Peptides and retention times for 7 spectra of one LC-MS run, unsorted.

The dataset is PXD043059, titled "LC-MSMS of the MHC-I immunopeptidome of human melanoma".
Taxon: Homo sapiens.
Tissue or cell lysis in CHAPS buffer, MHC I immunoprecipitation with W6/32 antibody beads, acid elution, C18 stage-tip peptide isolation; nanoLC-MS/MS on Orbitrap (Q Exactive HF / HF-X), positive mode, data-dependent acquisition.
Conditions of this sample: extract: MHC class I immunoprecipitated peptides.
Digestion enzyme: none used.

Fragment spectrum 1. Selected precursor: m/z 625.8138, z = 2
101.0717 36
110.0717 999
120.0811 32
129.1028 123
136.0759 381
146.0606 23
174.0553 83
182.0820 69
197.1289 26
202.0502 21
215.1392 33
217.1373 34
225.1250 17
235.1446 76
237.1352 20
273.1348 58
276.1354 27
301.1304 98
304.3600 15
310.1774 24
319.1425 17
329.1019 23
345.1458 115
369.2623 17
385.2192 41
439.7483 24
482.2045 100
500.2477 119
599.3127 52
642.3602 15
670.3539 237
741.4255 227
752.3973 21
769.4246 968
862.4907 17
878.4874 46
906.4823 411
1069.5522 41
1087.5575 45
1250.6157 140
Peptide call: RLDDVAVHYY
P(correct): 0.99
Ion assignments: 110.0717 = imm H; 136.0759 = imm Y; 182.0820 = y1+; 237.1352 = internal VH; 273.1348 = internal HY-CO; 301.1304 = internal HY; 345.1458 = y2+; 385.2192 = b3+; 482.2045 = y3+; 500.2477 = b4+; 599.3127 = b5+; 642.3602 = a6+; 670.3539 = b6+; 741.4255 = a7+; 752.3973 = b7-NH3+; 769.4246 = b7+; 878.4874 = a8+; 906.4823 = b8+; 1069.5522 = b9+; 1250.6157 = precursor+
Eluted at 57.2 min

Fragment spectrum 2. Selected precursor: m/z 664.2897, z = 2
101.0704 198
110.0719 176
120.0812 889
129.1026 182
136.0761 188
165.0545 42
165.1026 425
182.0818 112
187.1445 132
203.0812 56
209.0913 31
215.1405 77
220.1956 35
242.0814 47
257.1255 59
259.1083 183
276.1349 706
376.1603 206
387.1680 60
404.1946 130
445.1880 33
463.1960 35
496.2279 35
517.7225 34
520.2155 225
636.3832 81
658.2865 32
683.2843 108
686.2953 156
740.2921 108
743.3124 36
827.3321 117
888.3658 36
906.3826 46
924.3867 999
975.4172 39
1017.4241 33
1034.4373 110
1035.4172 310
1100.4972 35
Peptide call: FQQPSGYGSHGY
P(correct): 0.99
Ion assignments: 101.0704 = imm Q; 110.0719 = imm H; 120.0812 = imm F; 136.0761 = imm Y; 182.0818 = y1+; 257.1255 = internal QQ; 259.1083 = b2-NH3+; 276.1349 = b2+; 376.1603 = y3+; 387.1680 = b3-NH3+; 404.1946 = b3+; 445.1880 = y4-H2O+; 463.1960 = y4+; 517.7225 = y10-H2O++; 520.2155 = y5+; 683.2843 = y6+; 740.2921 = y7+; 827.3321 = y8+; 906.3826 = y9-H2O+; 924.3867 = y9+; 1034.4373 = y10-H2O+; 1035.4172 = y10-NH3+
Eluted at 47.2 min

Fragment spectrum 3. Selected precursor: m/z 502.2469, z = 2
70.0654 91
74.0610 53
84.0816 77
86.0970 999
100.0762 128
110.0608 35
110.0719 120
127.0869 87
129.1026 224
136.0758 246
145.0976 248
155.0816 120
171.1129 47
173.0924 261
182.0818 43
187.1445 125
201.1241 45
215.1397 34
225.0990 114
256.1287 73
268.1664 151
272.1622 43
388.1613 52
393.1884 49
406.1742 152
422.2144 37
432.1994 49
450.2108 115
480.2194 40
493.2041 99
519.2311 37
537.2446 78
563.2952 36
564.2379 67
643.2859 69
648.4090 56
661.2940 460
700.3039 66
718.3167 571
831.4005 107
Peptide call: ATLGPASHSY
P(correct): 0.99
Ion assignments: 70.0654 = imm P; 74.0610 = imm T; 86.0970 = imm L/I; 110.0719 = imm H; 136.0758 = imm Y; 145.0976 = a2+; 155.0816 = b2-H2O+; 171.1129 = internal LG; 173.0924 = b2+; 182.0818 = y1+; 187.1445 = internal TL-CO; 215.1397 = internal TL; 225.0990 = internal SH; 256.1287 = internal PAS; 268.1664 = b3-H2O+; 272.1622 = internal TLG; 388.1613 = y3-H2O+; 393.1884 = internal PASH; 406.1742 = y3+; 480.2194 = internal PASHS; 493.2041 = y4+; 564.2379 = y5+; 643.2859 = y6-H2O+; 661.2940 = y6+; 700.3039 = y7-H2O+; 718.3167 = y7+; 831.4005 = y8+
Eluted at 41.7 min

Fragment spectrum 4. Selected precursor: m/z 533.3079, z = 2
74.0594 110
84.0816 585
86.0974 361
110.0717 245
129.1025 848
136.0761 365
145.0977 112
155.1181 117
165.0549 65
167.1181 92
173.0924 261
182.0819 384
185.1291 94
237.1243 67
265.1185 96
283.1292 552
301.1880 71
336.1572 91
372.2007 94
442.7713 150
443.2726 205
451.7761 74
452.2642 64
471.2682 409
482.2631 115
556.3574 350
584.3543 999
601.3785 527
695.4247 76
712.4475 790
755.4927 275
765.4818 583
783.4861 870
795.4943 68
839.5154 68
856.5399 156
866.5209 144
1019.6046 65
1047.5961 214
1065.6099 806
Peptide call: RSQVIKATY
P(correct): 0.99
Ion assignments: 74.0594 = imm T; 84.0816 = imm K-NH3; 86.0974 = imm L/I; 136.0761 = imm Y; 145.0977 = internal AT-CO; 173.0924 = internal AT; 182.0819 = y1+; 265.1185 = y2-H2O+; 283.1292 = y2+; 301.1880 = internal KAT; 336.1572 = y3-H2O+; 372.2007 = b3+; 442.7713 = b8++; 443.2726 = a4+; 471.2682 = b4+; 482.2631 = y4+; 556.3574 = a5+; 584.3543 = b5+; 695.4247 = b6-NH3+; 712.4475 = b6+; 755.4927 = a7+; 765.4818 = b7-H2O+; 783.4861 = b7+; 866.5209 = b8-H2O+; 1065.6099 = precursor+
Eluted at 34.7 min

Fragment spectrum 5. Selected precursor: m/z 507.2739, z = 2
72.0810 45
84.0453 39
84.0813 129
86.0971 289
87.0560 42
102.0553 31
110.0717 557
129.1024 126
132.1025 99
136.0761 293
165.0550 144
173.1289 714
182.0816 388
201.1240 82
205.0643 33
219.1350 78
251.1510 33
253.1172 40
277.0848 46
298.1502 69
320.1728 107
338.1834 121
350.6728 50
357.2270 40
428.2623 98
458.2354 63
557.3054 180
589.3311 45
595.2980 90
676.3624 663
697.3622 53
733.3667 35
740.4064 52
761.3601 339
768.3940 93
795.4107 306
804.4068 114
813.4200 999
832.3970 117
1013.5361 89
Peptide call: SLHSRVDSL
P(correct): 0.99
Ion assignments: 72.0810 = imm V; 86.0971 = imm L/I; 110.0717 = imm H; 132.1025 = y1+; 173.1289 = a2+; 201.1240 = b2+; 219.1350 = y2+; 251.1510 = internal LH; 320.1728 = b3-H2O+; 338.1834 = b3+; 458.2354 = internal SRVD; 589.3311 = y5+; 676.3624 = y6+; 795.4107 = b7+; 813.4200 = y7+; 1013.5361 = precursor+
Probable co-eluting peptide: RSIAEM(ox)GAY, charge 2, m/z 507.24; its peaks: 182.0816 = y1+; 253.1172 = y2+; 357.2270 = b3+; 428.2623 = b4+; 557.3054 = b5+; 761.3601 = b7+; 832.3970 = b8+
Eluted at 37.1 min

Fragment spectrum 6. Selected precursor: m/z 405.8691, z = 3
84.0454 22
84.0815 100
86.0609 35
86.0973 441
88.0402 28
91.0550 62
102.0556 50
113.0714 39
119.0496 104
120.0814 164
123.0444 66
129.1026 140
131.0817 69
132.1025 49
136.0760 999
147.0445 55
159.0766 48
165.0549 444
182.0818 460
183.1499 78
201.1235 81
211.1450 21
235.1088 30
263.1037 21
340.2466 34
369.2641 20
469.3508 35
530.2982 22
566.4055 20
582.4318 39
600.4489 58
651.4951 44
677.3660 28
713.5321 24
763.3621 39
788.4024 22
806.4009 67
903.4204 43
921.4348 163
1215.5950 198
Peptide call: GTKKDFEDLY
P(correct): 0.99
Ion assignments: 84.0454 = imm E-H2O; 84.0815 = imm K-NH3; 86.0973 = imm L/I; 88.0402 = imm D; 102.0556 = imm E; 120.0814 = imm F; 131.0817 = a2+; 136.0760 = imm Y; 159.0766 = b2+; 182.0818 = y1+; 235.1088 = internal DF-CO; 263.1037 = internal DF; 530.2982 = b5+; 677.3660 = b6+; 788.4024 = b7-H2O+; 806.4009 = b7+; 903.4204 = b8-H2O+; 921.4348 = b8+; 1215.5950 = precursor+
Eluted at 52.6 min

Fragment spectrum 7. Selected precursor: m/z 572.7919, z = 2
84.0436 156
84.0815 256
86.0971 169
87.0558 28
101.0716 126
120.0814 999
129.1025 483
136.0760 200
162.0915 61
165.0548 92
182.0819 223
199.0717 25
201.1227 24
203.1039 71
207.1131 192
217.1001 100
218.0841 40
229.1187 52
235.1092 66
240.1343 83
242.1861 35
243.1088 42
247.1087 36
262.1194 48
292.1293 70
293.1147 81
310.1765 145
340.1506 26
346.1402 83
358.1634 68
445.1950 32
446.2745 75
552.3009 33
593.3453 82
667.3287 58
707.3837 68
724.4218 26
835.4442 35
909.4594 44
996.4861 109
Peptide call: KIGFFNQQY
P(correct): 0.99
Ion assignments: 84.0436 = imm Q-NH3; 84.0815 = imm K-NH3; 86.0971 = imm L/I; 87.0558 = imm N; 101.0716 = imm Q; 120.0814 = imm F; 136.0760 = imm Y; 182.0819 = y1+; 242.1861 = b2+; 243.1088 = internal NQ; 262.1194 = internal FN; 292.1293 = y2-H2O+; 293.1147 = y2-NH3+; 446.2745 = b4+; 593.3453 = b5+; 707.3837 = b6+; 835.4442 = b7+
Eluted at 72.4 min